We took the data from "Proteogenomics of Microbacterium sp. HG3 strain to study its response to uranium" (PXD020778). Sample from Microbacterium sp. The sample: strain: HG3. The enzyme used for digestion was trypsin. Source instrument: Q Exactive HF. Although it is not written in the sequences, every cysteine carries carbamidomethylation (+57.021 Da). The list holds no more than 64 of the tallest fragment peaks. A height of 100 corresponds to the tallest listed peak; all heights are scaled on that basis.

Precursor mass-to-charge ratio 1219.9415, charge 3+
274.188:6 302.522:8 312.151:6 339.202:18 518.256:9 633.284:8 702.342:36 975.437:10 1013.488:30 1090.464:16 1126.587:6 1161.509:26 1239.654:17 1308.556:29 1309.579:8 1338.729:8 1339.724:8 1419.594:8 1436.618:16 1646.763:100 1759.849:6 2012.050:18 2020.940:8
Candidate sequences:
1. LRDTTDPVDLLVNNAGFGLPLQFADNDIDDEVR	99%
Modified residues: none; Molecular formula: C159H249N43O56; Precursor neutral mass: 3656.803 Da; Order taken from the database: L1-D6, P7-D9, N13-A15, G16-G18, P20-L21, N26-I28, D30-E31, V32-R33
Ions assigned: 274.188 is y2, 339.202 is internal PLQ, 518.256 is y4, 633.284 is y5, 702.342 is b6, 975.437 is y8, 1013.488 is b9, 1090.464 is y9, 1126.587 is b10, 1161.509 is y10, 1239.654 is b11, 1308.556 is y11, 1338.729 is b12, 1339.724 is b12 M+1, 1419.594 is y12-NH3, 1436.618 is y12, 1646.763 is y14, 1759.849 is y15, 2012.050 is b19, 2020.940 is y18